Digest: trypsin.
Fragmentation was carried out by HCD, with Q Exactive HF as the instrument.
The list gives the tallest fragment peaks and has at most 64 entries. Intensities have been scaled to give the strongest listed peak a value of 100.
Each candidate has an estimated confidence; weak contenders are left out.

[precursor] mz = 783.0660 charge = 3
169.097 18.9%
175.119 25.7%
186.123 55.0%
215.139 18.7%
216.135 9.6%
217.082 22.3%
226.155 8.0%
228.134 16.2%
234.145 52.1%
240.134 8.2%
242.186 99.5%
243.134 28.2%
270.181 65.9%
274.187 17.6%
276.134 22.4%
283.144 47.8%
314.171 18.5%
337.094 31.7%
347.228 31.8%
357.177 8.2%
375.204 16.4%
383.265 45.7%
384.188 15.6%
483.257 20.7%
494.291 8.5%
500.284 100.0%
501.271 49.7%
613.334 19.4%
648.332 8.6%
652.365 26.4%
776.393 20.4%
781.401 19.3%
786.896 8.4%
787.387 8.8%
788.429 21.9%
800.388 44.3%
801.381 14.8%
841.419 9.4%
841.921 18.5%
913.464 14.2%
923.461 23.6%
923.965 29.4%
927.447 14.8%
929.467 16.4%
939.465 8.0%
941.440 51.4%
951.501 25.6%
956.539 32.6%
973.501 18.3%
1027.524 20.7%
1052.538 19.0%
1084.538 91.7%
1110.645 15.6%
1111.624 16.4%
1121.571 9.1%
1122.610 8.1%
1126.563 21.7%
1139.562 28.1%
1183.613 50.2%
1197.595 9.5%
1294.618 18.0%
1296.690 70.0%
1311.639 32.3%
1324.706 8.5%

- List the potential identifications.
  {"TDGKVFQFLNAK[Carbamidomethyl]C[Carbamidomethyl]ESAFLSK": 0.90}

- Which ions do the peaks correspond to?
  {"234.145": "y2+ +SK", "347.228": "y3+ +L", "494.291": "y4+ +F", "652.365": "y6+ +SA", "781.401": "y7+ +E", "941.440": "y8+ +C[Carbamidomethyl]", "1126.563": "y9+ +K[Carbamidomethyl]", "1197.595": "y10+ +A", "1311.639": "y11+ +N", "923.965": "y15++", "973.501": "y16++ +V", "217.082": "b2+ +TD", "501.271": "b5+ +GKV", "648.332": "b6+ +F", "776.393": "b7+ +Q", "923.461": "b8+ +F", "927.447": "b16++", "216.135": "y2-H2O+", "1294.618": "y11-NH3+", "841.419": "y14-H2O++", "841.921": "y14-NH3++", "384.188": "b4-H2O+", "483.257": "b5-H2O+", "375.204": "int VFQ"}

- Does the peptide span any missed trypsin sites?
  n = 1; after K4.